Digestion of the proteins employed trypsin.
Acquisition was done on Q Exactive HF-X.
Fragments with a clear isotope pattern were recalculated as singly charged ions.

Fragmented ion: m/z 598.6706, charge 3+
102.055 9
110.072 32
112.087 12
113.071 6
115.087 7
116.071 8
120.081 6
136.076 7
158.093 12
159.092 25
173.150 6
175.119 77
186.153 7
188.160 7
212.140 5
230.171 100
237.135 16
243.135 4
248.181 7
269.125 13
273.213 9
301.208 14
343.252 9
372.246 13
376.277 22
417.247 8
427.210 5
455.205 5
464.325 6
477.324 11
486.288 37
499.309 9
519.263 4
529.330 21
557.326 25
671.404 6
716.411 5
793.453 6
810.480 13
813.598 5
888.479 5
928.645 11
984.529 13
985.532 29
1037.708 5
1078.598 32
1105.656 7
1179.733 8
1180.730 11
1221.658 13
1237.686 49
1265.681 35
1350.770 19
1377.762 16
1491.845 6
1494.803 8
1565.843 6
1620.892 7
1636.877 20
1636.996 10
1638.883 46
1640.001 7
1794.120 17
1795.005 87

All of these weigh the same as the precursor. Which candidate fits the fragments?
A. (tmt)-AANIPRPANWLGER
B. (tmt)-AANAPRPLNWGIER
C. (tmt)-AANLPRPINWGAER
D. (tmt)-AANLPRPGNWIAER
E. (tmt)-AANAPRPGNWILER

E: (tmt)-AANAPRPGNWILER. Counting the matched b and y ions gives 4 for A, 10 for B, 4 for C, 4 for D and 12 for E.

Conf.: 0.99
Peaks accounted for: y1 (175.119), y3 (417.247), y5 (716.411), y8 (984.529), y10 (1237.686), b1 (301.208), b2 (372.246), b3 (486.288), b4 (557.326), b6 (810.480), b9 (1078.598), b11 (1377.762), y1-17 (158.093), b6-17 (793.453), a1 (273.213), a4 (529.330), int(PGN) (269.125), int(PGNW) (455.205), imm(E) (102.055), imm(R-17) (112.087), imm(W) (159.092), cleaved tag (230.171)